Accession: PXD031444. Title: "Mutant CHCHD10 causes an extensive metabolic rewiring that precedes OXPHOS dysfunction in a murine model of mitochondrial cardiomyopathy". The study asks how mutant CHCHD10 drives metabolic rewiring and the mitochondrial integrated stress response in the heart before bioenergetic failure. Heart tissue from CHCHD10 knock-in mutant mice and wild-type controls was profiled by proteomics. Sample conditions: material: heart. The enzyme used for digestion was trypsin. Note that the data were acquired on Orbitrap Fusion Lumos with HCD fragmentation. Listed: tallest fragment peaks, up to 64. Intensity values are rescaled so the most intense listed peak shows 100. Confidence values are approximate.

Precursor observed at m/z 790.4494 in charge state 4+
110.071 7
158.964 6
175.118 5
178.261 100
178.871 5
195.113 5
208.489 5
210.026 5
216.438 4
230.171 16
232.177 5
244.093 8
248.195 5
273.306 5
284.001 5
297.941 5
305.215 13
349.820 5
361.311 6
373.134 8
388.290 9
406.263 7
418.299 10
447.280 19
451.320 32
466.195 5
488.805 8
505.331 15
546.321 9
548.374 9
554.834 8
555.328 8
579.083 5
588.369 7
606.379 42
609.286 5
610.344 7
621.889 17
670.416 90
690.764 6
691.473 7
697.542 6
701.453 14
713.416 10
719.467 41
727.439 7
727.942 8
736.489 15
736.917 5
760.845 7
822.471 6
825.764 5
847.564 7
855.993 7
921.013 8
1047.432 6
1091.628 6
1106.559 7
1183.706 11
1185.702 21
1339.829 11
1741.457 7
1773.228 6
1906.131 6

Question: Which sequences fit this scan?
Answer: TVTIK[TMTpro]EDQVMQQNPPK[TMTpro]FDK[TMTpro] 0.99

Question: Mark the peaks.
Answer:
- cleaved tag, 305.22
- internal-EDQ, 373.13
- y6^3, 447.28
- y1, 451.32
- b6^2, 488.81
- b7^2, 546.32
- b8^2, 610.34
- y5^2, 621.89
- y6^2, 670.42
- y3, 713.42
- y7^2, 727.44
- y7^2 13C, 727.94
- b5, 847.56
- y10^2, 921.01
- b7, 1091.63
- y6, 1339.83

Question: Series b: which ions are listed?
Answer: b5, b6, b7 and b8.